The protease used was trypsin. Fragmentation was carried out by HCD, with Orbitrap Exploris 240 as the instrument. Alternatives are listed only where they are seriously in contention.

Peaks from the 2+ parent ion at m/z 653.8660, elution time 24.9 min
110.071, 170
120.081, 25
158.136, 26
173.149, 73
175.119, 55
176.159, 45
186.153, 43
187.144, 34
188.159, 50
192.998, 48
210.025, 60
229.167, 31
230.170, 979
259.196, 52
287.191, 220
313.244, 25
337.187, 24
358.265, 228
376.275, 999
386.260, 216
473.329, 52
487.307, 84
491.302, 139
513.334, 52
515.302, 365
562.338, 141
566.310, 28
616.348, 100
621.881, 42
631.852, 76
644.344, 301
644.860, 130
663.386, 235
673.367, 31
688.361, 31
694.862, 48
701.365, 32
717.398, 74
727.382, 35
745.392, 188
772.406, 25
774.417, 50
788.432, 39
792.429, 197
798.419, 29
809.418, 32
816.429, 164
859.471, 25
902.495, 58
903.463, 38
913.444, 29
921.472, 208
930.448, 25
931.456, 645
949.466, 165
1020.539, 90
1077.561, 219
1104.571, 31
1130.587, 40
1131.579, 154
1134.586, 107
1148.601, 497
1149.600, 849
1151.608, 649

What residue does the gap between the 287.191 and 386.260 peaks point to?
Delta = 99.069; match: valine (V) (residue mass 99.068).

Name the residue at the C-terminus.
Lysine, i.e. K.

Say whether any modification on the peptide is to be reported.
Yes, a TMT 6/10/11-plex tag on the N-terminus and a TMT 6/10/11-plex tag on K8.

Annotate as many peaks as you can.
230.17: whole tag
259.20: a1
287.19: b1
358.27: a2
376.28: y1
386.26: b2
487.31: a3
491.30: y2
515.30: b3
562.34: y3
616.35: a4
644.34: b4
644.86: parent-H2O++
663.39: y4
717.40: a5
727.38: b5-H2O
745.39: b5
774.42: y5-H2O
788.43: a6
792.43: y5
798.42: b6-H2O
816.43: b6
903.46: y6-H2O
913.44: b7-H2O
921.47: y6
931.46: b7
1020.54: y7

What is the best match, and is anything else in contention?
[TMT6plex]-GVEETADK[TMT6plex]
Match confidence: confident, 99%

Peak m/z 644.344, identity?
m/z 644.344 is due to b4, that is, the first 4 residues (GVEE), charge 1+.